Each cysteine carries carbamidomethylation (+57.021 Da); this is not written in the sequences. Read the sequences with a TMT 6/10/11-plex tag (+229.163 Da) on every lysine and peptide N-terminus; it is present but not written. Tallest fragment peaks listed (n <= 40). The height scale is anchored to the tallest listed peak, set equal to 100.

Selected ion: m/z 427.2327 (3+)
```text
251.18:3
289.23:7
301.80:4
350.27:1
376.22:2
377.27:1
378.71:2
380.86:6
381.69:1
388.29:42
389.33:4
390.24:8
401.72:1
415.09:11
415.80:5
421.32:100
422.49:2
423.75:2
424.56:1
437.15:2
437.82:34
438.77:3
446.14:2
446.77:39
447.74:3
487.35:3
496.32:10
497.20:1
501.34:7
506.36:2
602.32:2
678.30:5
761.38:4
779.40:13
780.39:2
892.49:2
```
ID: FEGDTLVNR
Certainty: secure
Other possibilities: nothing close
Mods: only the fixed ones
Monoisotopic mass: 1278.6771 Da
Error: -0.7 ppm
Bonds covered: 5 of 8
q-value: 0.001
Measured neutral mass: 1278.676 Da
Explained peaks:
251.18	y4^2
289.23	y2
301.80	y5^2
388.29	y3
389.33	y3 iso1
390.24	b5^2
421.32	parent-18^3
437.82	b6-18^2
446.77	b6^2
487.35	b7-18^2
496.32	b7^2
501.34	y4
506.36	b2
678.30	b4
761.38	b5-18
779.40	b5
780.39	b5 iso1
892.49	b6

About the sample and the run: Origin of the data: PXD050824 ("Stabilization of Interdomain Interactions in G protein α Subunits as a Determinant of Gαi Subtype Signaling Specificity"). This sample is of Homo sapiens origin. Proximity-labeling proteomics compared the interaction partners of the closely related G protein subunits Gαi1 and Gαi2 to explain why Gαi1 engages targets such as PDZ-RhoGEF more strongly. Labeled proteins were digested on bead, multiplexed with TMT 11-plex and fractionated, so each run mixes all conditions. The protease here was trypsin. For these measurements the instrument was Orbitrap Fusion and fragmentation was done by CID. Fragment masses are of low resolution, good to about 0.5 m/z.